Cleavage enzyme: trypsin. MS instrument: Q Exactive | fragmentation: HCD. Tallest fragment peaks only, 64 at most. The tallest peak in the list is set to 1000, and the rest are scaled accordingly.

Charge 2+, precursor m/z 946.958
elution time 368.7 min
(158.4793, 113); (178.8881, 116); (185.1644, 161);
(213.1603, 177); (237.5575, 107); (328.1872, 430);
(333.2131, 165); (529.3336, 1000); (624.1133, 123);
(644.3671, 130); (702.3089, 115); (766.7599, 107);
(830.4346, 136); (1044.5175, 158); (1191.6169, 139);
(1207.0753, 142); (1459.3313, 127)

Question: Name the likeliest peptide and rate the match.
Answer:
- IVDMNEFDVWDPVSVK (0.99)

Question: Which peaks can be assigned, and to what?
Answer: y3 (333.2131); y5 (529.3336); y6 (644.3671); y7 (830.4346); y9 (1044.5175); y10 (1191.6169); b2 (213.1603); b3 (328.1872); b6 (702.3089); a2 (185.1644)